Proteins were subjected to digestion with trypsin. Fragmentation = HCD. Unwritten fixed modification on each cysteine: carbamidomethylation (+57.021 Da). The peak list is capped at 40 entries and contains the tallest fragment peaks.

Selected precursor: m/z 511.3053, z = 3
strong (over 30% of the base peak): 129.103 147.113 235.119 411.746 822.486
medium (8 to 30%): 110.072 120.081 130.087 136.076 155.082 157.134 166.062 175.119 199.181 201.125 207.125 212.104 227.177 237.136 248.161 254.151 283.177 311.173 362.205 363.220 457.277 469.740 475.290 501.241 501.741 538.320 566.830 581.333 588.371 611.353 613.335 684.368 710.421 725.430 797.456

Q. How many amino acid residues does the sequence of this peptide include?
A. 15 residues.

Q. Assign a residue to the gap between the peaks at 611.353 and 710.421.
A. Peak-to-peak difference 99.068; matches valine (V), residue mass 99.068.

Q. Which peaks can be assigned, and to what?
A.
110.072 immonium H
129.103 y1-H2O
130.087 y1-NH3
147.113 y1
155.082 internal GP
199.181 internal II-CO
207.125 internal PH-CO
212.104 internal GPG
227.177 internal II
235.119 internal PH
248.161 y2
254.151 internal PGV
311.173 internal GPGV
362.205 y3
363.220 y6^2
411.746 y7^2
457.277 b5
475.290 y4
538.320 y10^2
566.830 y11^2
588.371 y5
611.353 b7
710.421 b8
725.430 y6
822.486 y7

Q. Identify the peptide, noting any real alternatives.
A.
- KSALGPGVPHIINTK - very strong